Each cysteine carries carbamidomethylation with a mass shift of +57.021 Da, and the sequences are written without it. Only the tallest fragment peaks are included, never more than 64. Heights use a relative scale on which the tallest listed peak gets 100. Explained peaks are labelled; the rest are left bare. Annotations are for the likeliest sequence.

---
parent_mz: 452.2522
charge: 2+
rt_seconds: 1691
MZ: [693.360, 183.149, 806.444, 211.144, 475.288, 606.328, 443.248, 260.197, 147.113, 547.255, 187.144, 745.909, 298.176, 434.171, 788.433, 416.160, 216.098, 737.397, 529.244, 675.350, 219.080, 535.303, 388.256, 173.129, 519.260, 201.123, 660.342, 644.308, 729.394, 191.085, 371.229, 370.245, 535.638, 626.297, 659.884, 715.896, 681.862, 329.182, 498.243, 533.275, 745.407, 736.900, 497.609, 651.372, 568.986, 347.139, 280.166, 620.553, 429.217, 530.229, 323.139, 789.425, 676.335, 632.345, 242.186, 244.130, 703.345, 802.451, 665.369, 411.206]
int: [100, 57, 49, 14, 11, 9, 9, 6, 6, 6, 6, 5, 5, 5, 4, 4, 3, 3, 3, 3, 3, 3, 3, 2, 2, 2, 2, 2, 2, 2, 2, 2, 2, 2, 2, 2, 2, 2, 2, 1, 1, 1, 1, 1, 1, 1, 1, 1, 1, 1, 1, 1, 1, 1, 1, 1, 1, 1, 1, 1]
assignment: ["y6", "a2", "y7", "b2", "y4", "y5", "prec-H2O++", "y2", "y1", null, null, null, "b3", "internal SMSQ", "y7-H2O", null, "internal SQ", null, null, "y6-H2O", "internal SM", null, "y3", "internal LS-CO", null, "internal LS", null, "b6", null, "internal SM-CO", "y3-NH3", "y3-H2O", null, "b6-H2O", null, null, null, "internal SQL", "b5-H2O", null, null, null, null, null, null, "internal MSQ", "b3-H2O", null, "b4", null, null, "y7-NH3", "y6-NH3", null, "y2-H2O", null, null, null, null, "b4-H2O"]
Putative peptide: PLSMSQLK, 0.99
PTMs: none; Chemical formula: C39H70N10O12S; Error: +0.3 ppm; Bond coverage: 7 of 7; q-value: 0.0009

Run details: Species listed for the study: Homo sapiens and Mus musculus. The sample: genotype: JMJD5 catalytically dead mutant. Proteolysis: trypsin. Precursors were fragmented using HCD; instrument: Orbitrap Fusion Lumos.